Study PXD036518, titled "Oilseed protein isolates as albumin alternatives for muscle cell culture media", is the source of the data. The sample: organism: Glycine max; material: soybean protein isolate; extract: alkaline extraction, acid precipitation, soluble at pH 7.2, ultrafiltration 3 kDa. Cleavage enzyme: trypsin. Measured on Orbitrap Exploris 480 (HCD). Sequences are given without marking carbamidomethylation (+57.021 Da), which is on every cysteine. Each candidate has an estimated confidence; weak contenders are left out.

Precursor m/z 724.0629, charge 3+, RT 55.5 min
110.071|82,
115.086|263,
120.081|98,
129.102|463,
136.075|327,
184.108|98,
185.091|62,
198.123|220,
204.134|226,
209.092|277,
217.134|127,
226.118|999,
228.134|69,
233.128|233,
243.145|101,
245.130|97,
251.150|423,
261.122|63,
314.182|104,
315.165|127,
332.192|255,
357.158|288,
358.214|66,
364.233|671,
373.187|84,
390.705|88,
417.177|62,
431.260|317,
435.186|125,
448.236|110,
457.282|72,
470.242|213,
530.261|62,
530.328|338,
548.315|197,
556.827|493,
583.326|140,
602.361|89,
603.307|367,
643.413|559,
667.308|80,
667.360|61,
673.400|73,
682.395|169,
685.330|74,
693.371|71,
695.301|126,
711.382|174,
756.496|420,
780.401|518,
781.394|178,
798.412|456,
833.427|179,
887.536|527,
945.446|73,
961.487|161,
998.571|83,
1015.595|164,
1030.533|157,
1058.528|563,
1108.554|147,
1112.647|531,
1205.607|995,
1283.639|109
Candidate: LHLPSYSPYPQMIIVVQGK
Est. probability: 99%
Modifications: none; Chemical formula: C102H160N24O26S; Calculated monoisotopic mass: 2169.1656 Da; Share of listed intensity explained: 76%; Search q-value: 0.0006; Precursor neutral mass: 2169.167 Da; Cleavage: one end was not made by the enzyme
Explained peaks: 226.118: internal PQ, 364.233: b3, 1058.528: b9, 643.413: y6, 1112.647: y10, 887.536: y8, 780.401: b7-H2O, 556.827: y10^2, 129.102: y1-H2O, 798.412: b7, 251.150: b2, 756.496: y7, 530.328: y5, 136.075: immonium Y, 431.260: y4, 357.158: internal PQM, 332.192: y3, 233.128: internal PY-CO, 204.134: y2, 198.123: internal PQ-CO, 470.242: internal PQMI, 548.315: b5, 711.382: b6, 682.395: internal PQMIIV, 1015.595: y9, 1030.533: a9, 583.326: internal PQMII, 315.165: y3-NH3, 695.301: internal PSYSPY, 435.186: internal PSYS, 448.236: b8^2, 1283.639: b11, 314.182: y3-H2O, 245.130: internal MI, 390.705: b7-H2O^2, 373.187: internal QMI, 998.571: y9-NH3, 110.071: immonium H, 457.282: internal MIIV, 693.371: b6-H2O, 228.134: internal VQ, 358.214: internal MII, 261.122: internal PY, 185.091: internal PS